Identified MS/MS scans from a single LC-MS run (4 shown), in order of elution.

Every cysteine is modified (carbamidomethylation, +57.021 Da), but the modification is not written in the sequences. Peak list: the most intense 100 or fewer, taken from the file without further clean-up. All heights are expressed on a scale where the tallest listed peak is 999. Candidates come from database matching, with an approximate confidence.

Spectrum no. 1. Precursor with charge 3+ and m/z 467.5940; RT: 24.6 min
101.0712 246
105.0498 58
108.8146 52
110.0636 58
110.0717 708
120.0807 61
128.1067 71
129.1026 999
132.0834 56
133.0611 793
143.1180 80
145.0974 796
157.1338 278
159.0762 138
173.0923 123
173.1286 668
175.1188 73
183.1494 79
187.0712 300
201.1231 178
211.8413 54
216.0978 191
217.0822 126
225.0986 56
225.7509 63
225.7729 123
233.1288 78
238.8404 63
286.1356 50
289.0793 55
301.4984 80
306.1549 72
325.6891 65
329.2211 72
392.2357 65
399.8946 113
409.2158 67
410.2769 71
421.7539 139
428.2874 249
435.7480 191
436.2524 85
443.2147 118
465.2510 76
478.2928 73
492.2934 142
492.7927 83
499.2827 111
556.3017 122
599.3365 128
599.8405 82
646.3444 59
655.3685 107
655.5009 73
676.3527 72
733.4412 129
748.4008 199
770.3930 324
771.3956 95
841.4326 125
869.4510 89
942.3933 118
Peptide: TVKVPAHHLVDAN (99%)
Chemical formula: C62H101N19O18 | Backbone bonds with an ion: 8 of 12 | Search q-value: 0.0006 | From protein: Lysyl oxidase family protein (OGH68_17655, A0ABY6IB94)
Explained peaks:
m/z 133.0611: y1
m/z 110.0717: imm. H
m/z 173.1286: a2
m/z 187.0712: y2-NH3
m/z 428.2874: b4
m/z 435.7480: b8^2
m/z 201.1231: b2
m/z 492.2934: b9^2
m/z 733.4412: b7
m/z 599.3365: b11^2
m/z 556.3017: int PAHHL
m/z 443.2147: int PAHH
m/z 655.3685: int PAHHLV
m/z 436.2524: b8^2 13C
m/z 492.7927: b9^2 13C
m/z 599.8405: b11^2 13C
m/z 306.1549: int PAH
m/z 329.2211: b3
m/z 410.2769: b4-H2O

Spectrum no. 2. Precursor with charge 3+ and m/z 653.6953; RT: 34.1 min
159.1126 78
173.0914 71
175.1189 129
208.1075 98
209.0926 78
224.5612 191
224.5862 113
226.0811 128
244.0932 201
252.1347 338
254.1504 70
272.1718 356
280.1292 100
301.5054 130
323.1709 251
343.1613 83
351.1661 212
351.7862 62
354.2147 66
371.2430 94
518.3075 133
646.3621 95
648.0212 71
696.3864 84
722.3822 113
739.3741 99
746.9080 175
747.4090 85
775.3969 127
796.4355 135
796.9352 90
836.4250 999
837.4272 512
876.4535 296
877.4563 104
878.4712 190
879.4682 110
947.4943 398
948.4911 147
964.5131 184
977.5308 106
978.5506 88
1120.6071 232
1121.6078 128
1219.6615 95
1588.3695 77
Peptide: QPAAVTATVGVKPTYGGVSR (90%)
Chemical formula: C86H143N25O27 | Backbone bonds with an ion: 9 of 19 | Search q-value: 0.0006 | From protein: Glutamyl-tRNA(Gln) amidotransferase subunit A (gatA, A0ABY6IC52)
Explained peaks:
m/z 836.4250: y8
m/z 837.4272: y8 13C
m/z 947.4943: y9-NH3
m/z 1120.6071: y11
m/z 351.1661: b4-NH3
m/z 878.4712: b10-H2O
m/z 964.5131: y9
m/z 746.9080: y15^2
m/z 948.4911: y9-NH3 13C
m/z 796.4355: y16^2
m/z 175.1189: y1
m/z 1121.6078: y11 13C
m/z 722.3822: b8-H2O
m/z 879.4682: b10-H2O 13C
m/z 977.5308: b11-H2O
m/z 280.1292: b3-NH3
m/z 739.3741: y7
m/z 208.1075: b2-H2O
m/z 1219.6615: y12
m/z 796.9352: y16^2 13C
m/z 747.4090: y15^2 13C
m/z 696.3864: y14^2
m/z 209.0926: b2-NH3
m/z 173.0914: int TA
m/z 648.0212: prec-NH3^3

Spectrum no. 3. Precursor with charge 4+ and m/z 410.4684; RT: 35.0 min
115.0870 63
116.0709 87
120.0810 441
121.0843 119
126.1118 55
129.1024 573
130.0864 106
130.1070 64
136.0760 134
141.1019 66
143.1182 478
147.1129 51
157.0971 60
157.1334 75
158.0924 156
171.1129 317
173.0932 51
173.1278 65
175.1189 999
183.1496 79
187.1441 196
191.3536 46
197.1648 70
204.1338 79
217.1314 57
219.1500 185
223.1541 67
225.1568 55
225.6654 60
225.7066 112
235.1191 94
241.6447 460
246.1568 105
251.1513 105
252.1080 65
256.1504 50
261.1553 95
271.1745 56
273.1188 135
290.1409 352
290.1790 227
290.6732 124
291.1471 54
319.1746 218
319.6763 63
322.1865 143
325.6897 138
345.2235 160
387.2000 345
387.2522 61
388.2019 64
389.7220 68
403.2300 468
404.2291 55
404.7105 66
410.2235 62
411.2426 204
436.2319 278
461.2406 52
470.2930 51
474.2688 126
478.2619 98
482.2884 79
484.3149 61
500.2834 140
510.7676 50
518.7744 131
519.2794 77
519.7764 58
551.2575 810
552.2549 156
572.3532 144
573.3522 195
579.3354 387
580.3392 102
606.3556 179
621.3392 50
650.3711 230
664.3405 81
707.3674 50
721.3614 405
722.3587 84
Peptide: KLIDNHSLDEAIDR (90%)
Chemical formula: C69H115N21O25 | Backbone bonds with an ion: 6 of 13 | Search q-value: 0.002 | From protein: ATP-dependent zinc metalloprotease FtsH (ftsH, A0ABY6I9C2)
Explained peaks:
m/z 175.1189: y1
m/z 403.2300: y3
m/z 290.1409: y2
m/z 158.0924: y1-NH3
m/z 273.1188: y2-NH3
m/z 518.7744: b9^2
m/z 474.2688: y4
m/z 519.2794: b9^2 13C
m/z 519.7764: b9^2 13C2
m/z 225.1568: b2-NH3
m/z 291.1471: y2 13C
m/z 470.2930: b4

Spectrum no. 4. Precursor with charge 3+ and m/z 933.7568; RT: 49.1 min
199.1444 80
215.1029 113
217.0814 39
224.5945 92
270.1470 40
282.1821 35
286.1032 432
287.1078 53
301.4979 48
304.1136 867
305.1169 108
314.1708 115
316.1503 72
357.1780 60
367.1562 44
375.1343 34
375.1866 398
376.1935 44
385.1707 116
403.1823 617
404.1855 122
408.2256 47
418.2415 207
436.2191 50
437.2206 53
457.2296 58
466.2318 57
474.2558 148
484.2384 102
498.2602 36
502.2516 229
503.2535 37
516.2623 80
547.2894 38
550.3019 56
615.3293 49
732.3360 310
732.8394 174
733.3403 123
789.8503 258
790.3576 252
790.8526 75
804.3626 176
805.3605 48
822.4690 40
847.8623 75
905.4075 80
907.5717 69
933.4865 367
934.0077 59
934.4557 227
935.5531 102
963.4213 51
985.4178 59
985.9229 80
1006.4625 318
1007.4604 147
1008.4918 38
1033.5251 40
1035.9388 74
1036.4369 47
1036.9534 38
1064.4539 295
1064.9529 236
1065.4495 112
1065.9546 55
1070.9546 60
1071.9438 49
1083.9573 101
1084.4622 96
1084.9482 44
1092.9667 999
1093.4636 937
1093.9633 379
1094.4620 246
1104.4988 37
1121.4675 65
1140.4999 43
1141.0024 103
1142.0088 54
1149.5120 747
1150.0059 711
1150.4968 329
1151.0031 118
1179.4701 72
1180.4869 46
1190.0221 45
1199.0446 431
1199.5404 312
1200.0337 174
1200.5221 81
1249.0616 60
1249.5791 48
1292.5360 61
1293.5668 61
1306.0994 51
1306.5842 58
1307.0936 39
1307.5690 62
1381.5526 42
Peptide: STDVVLGGTFEDDRWDTTPCEATAR (99%)
Chemical formula: C117H179N33O45S | Backbone bonds with an ion: 16 of 24 | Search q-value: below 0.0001
Explained peaks:
m/z 1092.9667: y19^2
m/z 1093.4636: y19^2 13C
m/z 304.1136: b3
m/z 1149.5120: y20^2
m/z 1150.0059: y20^2 13C
m/z 403.1823: b4
m/z 286.1032: b3-H2O
m/z 1199.0446: y21^2
m/z 375.1866: a4
m/z 1093.9633: y19^2 13C2
m/z 1006.4625: y9
m/z 1199.5404: y21^2 13C
m/z 732.3360: y12^2
m/z 1064.4539: y18^2
m/z 789.8503: y13^2
m/z 790.3576: y13^2 13C
m/z 1094.4620: y19^2 13C3
m/z 1064.9529: y18^2 13C
m/z 502.2516: b5
m/z 418.2415: y4
m/z 804.3626: y7
m/z 1200.0337: y21^2 13C2
m/z 732.8394: y12^2 13C
m/z 474.2558: a5
m/z 1007.4604: y9 13C
m/z 733.3403: y12^2 13C2
m/z 404.1855: b4 13C
m/z 385.1707: b4-H2O
m/z 314.1708: int DVV
m/z 215.1029: int DV
m/z 1065.4495: y18^2 13C2
m/z 305.1169: b3 13C
m/z 1141.0024: y20-NH3^2
m/z 484.2384: b5-H2O
m/z 1083.9573: y19-H2O^2
m/z 1084.4622: y19-H2O^2 13C
m/z 905.4075: y8
m/z 199.1444: int VV
m/z 985.9229: y16^2 13C
m/z 790.8526: y13^2 13C2
m/z 1035.9388: y17^2
m/z 316.1503: int TDV
m/z 1307.5690: y11
m/z 985.4178: y16^2
m/z 1065.9546: y18^2 13C3
m/z 287.1078: b3-H2O 13C
m/z 1306.0994: y23^2
m/z 615.3293: b6
m/z 805.3605: y7 13C
m/z 1036.4369: y17^2 13C
m/z 1190.0221: y21-H2O^2
m/z 376.1935: a4 13C
m/z 1140.4999: y20-H2O^2
m/z 217.0814: int TD
m/z 547.2894: y5
m/z 503.2535: b5 13C

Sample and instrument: Sample: Streptomyces peucetius subsp. caesius. Cleavage enzyme: trypsin. MS/MS on Q Exactive HF, fragmentation by HCD.